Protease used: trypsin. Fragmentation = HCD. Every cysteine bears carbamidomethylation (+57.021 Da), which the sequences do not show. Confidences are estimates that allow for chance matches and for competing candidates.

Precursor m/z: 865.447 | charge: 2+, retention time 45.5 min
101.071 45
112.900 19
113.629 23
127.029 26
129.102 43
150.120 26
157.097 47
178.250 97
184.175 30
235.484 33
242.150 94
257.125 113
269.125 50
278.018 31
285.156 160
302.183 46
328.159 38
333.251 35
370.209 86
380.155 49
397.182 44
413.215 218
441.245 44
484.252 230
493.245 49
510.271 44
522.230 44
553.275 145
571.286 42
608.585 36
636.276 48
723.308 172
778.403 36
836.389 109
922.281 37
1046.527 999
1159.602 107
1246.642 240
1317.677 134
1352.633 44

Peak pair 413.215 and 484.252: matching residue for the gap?
Between the peaks lies a gap of 71.037, matching alanine (A), for which the residue mass is 71.037.

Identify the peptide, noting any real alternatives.
(+43.01)-LQQASLPLLSNTNCK, very likely, 90%

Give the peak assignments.
ion	m/z
immonium Q	101.071
a1	129.102
b1	157.097
internal QQ	257.125
b2	285.156
internal QQA	328.159
b3	413.215
b4	484.252
y4	522.230
b5-H2O	553.275
b5	571.286
y5	636.276
y6	723.308
y14-H2O++	778.403
y7	836.389
y9	1046.527
y10	1159.602
y11	1246.642
y12	1317.677

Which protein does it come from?
Chymotrypsinogen A (P00766, Bos taurus), residues 155 to 169 (not unique: other genes encoding it, 1).

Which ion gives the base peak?
Identity of m/z 1046.527: y9 - the last 9 residues (PLLSNTNCK), charge 1+.

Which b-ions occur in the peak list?
b1, b2, b3, b4 and b5.